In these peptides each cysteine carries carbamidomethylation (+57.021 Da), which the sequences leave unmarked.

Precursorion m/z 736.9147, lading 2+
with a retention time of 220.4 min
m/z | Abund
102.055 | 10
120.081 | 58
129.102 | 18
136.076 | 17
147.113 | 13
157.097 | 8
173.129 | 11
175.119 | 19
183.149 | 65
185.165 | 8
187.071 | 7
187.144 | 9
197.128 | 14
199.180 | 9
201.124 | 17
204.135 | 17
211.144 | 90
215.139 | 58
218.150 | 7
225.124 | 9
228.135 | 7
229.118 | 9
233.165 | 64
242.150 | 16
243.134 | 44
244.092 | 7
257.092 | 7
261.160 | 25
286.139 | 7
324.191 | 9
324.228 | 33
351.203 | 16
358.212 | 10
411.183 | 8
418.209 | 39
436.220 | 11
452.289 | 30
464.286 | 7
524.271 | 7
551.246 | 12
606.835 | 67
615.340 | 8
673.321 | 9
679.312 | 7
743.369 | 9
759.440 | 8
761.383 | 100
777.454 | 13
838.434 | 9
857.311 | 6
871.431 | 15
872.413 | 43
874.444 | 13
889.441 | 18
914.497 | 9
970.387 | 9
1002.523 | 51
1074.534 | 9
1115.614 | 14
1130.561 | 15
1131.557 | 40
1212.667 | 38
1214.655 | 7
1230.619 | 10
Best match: LFPLIQPLDW[Oxidation]SK
ID confidence: 75%
Not ruled out: other [25%]
Measured neutral mass: 1471.815 Da
Peak identities: y1+ 147.113, y3+ 436.220, y4+ 551.246, y6+ 761.383, y7+ 889.441, y8+ 1002.523, y9+ 1115.614, y10+ 1212.667, y10++ 606.835, b2+ 261.160, b3+ 358.212, y1-H2O+ 129.102, y3-H2O+ 418.209, y6-H2O+ 743.369, y7-H2O+ 871.431, y7-NH3+ 872.413, a2+ 233.165, internal-PL-CO 183.149, internal-LD-CO 201.124, internal-PL 211.144, internal-LD 229.118, internal-IQ 242.150, internal-PLI 324.228, internal-PLIQ 452.289, F immonium 120.081

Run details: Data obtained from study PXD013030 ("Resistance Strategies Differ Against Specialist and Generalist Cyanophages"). Recorded for this sample: organism: Synechococcus; treatment: cyanophage infection. Protease for the digest: trypsin. Precursors were fragmented using HCD; instrument: Q Exactive.